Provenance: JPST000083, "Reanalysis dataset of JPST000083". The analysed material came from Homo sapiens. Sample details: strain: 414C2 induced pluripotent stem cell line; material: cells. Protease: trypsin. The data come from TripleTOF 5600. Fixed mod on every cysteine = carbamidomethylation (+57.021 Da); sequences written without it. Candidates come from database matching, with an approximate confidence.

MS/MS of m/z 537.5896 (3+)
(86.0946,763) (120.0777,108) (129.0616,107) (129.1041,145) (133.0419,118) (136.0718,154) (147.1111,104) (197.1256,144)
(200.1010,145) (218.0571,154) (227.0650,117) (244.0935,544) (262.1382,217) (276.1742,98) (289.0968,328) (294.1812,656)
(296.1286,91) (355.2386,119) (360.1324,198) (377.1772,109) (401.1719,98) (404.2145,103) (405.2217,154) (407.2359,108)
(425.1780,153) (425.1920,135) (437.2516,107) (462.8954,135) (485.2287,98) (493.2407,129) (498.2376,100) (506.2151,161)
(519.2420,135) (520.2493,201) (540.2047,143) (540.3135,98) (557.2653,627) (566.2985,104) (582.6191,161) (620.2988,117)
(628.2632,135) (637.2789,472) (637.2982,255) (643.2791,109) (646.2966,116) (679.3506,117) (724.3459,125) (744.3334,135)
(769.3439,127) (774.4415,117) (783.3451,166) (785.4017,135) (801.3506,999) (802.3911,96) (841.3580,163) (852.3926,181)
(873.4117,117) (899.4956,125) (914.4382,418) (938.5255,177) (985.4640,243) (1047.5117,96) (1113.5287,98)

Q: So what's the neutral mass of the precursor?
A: Using (m/z − 1.00728) × 3, the mass is 1609.747 Da.

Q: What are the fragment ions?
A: 86.0946: Imm-L/I, 129.1041: y1-H2O+, 147.1111: y1+, 197.1256: a2+, 262.1382: y2+, 289.0968: int. CGA, 401.1719: y7++, 425.1780: int. GTHE, 425.1920: y12+++, 493.2407: y9++, 498.2376: b4+, 506.2151: y4+, 520.2493: y10-NH3++, 557.2653: y11++, 628.2632: y12-H2O++, 637.2789: y12++, 643.2791: y5+, 744.3334: y6+, 783.3451: y7-H2O+, 801.3506: y7+, 914.4382: y8+, 985.4640: y9+, 1113.5287: y11+

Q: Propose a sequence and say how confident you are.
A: (pyro)-QLLCGAAIGTHEDDK (0.99)